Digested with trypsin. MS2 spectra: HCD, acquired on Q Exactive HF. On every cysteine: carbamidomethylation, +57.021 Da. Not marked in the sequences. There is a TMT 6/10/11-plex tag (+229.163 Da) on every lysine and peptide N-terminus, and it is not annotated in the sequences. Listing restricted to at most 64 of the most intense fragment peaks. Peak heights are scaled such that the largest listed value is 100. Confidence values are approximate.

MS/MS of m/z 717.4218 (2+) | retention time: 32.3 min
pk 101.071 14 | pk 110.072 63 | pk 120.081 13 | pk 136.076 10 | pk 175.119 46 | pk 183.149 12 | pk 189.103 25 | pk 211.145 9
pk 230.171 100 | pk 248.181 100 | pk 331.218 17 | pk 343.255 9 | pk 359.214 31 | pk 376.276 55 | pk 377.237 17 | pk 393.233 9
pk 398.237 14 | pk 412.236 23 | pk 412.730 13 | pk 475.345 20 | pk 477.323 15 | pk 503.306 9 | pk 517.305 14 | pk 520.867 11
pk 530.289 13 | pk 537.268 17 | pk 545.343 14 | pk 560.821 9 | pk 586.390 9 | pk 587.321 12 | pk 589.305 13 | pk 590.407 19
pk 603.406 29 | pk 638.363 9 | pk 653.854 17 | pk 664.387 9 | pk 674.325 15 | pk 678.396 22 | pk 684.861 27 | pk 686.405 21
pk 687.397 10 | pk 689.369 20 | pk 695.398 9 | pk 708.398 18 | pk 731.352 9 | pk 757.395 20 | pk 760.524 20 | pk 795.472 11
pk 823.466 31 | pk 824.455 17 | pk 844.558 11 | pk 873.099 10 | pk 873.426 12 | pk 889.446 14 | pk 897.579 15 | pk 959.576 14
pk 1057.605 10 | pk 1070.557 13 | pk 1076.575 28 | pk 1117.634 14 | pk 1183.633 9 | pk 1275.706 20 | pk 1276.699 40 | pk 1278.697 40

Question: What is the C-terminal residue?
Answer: Lysine, written K.

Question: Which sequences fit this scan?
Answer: FCHGILTK
ID confidence: 99%

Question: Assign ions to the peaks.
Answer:
* 110.072 = Imm-H
* 120.081 = Imm-F
* 230.171 = cleaved tag
* 376.276 = y1
* 377.237 = b1
* 477.323 = y2
* 537.268 = b2
* 590.407 = y3
* 674.325 = b3
* 731.352 = b4
* 760.524 = y5
* 897.579 = y6
* 1057.605 = y7

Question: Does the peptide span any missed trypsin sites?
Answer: Zero.

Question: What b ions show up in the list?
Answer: b1, b2, b3 and b4.

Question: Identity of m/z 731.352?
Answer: The signal at m/z 731.352 corresponds to b4, namely the first 4 residues (FCHG), charge 1+.

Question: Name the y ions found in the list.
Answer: y1, y2, y3, y5, y6 and y7.